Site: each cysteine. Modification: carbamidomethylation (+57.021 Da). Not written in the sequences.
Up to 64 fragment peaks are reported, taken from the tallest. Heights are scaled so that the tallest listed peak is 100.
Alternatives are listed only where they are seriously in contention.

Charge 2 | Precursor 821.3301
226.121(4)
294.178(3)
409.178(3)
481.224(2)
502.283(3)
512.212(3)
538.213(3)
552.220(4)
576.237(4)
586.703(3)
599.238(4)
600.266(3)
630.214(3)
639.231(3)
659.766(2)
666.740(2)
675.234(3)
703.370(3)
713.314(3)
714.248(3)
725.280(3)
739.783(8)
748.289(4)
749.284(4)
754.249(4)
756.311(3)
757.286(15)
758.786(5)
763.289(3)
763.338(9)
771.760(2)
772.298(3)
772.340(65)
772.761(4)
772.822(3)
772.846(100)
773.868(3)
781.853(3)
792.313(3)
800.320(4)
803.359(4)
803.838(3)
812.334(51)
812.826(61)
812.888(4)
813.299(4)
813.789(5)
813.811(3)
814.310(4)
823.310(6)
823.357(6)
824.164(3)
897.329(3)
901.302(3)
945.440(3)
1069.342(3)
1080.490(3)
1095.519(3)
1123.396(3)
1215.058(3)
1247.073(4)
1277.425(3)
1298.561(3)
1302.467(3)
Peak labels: 294.178 (y2 +FK); 502.283 (y4 +HA); 945.440 (y9); 754.249 (b6); 1069.342 (b9 +DAE); 1277.425 (b11 +AH); 639.231 (b11^2); 748.289 (b13^2 +AF); 512.212 (b4-18); 599.238 (b5-98); 630.214 (b11-18^2); 772.340 (precursor-98^2); 812.334 (precursor-18^2); 812.826 (precursor-17^2); 772.846 (precursor-98^2 M+1)
Putative peptide: EREDS[+79.9663]GDAEAHAFK - firm
Modified residues: phosphorylation on S5
Formula: C64H97N20O29P
Calculated monoisotopic mass: 1640.6468 Da
Explained intensity: 63%
Protein's organism: Homo sapiens

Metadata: Biological source: Homo sapiens. Sample conditions: strain: HEK293T; material: cell lysate; extract: TiO2 phosphopeptide enrichment; genotype: GFP only (control). Peptides were generated by digestion with trypsin.